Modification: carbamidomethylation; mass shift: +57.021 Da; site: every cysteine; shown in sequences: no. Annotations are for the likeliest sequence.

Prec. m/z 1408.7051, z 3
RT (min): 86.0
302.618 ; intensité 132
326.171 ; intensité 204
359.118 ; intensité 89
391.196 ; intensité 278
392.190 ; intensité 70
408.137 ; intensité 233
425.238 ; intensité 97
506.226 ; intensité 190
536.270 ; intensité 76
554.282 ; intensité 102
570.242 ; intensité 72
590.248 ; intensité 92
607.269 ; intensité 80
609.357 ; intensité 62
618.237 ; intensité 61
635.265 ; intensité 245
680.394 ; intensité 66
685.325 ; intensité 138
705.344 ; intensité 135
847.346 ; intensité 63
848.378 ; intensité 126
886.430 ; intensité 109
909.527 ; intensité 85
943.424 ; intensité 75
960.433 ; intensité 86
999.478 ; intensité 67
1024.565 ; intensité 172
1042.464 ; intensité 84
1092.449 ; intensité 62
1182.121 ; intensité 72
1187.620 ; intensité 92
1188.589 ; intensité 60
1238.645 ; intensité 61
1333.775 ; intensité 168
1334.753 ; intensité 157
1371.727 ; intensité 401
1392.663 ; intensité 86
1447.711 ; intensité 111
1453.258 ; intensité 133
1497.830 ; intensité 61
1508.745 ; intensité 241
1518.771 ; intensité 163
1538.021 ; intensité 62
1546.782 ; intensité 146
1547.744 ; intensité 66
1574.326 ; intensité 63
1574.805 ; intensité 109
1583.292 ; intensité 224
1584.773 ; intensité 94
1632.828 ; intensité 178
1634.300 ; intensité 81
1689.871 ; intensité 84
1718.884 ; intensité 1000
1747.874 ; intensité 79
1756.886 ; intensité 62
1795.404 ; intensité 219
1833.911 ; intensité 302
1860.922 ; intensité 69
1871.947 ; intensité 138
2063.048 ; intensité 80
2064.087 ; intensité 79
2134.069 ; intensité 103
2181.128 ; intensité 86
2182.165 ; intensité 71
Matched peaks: 705.344 = y13(2+); 1508.745 = y14 +V; 1718.884 = y16 +PI; 1833.911 = y17 +D; 2063.048 = y19 +TK; 2134.069 = y20 +A; 1371.727 = y26(2+); 1453.258 = y27(2+) +Y; 1518.771 = y28(2+) +M; 1583.292 = y29(2+) +E; 1632.828 = y30(2+) +V; 1795.404 = y33(2+) +PDL; 391.196 = b3 +NLY; 506.226 = b4 +D; 635.265 = b5 +E; 847.346 = b7 +PD; 960.433 = b8 +L; 1392.663 = y13-NH3; 1574.805 = y29-NH3(2+); 618.237 = b5-NH3; 1042.464 = b9-NH3; 1447.711 = b26-H2O(2+); 607.269 = a5; 326.171 = PDL internal; 408.137 = YDE internal; 425.238 = PDLV internal; 554.282 = PDLVE internal; 609.357 = PGIIVE internal; 685.325 = PDLVEM internal
Proposed sequence: NLYDEPDLVEMYPGIIVEATKDPIVPGSGLCTNFTISR
ID confidence: strong, 90%
Modified residues: only the fixed ones
Monoisotopic mass: 4223.0806 Da
Share of listed intensity explained: 63%
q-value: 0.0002
Protein: linoleate 8R-lipoxygenase (ASPBRDRAFT_127895, A0A1L9UH05)
Taxon: Aspergillus brasiliensis
Neutral mass: 4223.093 Da

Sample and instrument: The sample material stems from Aspergillus brasiliensis CBS 101740. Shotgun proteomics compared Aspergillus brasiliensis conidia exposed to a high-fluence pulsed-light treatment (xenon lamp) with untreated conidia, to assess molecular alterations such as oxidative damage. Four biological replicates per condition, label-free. Sample conditions: strain: CBS 101740; material: conidia; treatment: untreated control; dose: 0 J/cm2. Protease: trypsin. Tandem mass spectra were obtained on Q Exactive HF.